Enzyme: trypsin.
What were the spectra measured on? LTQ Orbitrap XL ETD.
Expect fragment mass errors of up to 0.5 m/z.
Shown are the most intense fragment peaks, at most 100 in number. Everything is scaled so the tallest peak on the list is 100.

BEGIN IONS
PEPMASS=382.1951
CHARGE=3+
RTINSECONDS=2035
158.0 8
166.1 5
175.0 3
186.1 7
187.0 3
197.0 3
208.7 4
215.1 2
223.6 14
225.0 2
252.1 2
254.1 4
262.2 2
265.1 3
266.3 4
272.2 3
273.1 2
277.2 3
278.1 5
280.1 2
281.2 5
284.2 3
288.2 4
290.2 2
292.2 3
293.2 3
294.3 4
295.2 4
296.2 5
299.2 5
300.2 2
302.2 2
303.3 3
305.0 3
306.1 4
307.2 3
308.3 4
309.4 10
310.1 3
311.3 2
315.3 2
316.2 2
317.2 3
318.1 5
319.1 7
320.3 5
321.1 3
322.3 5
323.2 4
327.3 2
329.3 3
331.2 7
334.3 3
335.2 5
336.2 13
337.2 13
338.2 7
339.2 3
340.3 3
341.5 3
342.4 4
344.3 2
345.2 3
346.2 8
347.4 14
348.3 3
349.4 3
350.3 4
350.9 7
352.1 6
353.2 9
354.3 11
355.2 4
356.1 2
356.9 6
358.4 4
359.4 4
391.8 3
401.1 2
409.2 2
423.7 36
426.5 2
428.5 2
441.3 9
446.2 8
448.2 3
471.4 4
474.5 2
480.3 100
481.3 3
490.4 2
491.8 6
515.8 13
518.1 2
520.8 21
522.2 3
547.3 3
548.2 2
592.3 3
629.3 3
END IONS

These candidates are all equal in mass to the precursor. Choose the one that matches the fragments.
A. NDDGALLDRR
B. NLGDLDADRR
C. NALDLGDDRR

Best fit: C
Count the b and y ions that match: 10 for A, 7 for B and 12 for C.

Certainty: 99%
Marked peaks: 186.1 -> b2; 223.6 -> y3(2+); 309.4 -> y5(2+); 331.2 -> y2; 423.7 -> y7(2+); 480.3 -> y8(2+); 515.8 -> y9(2+)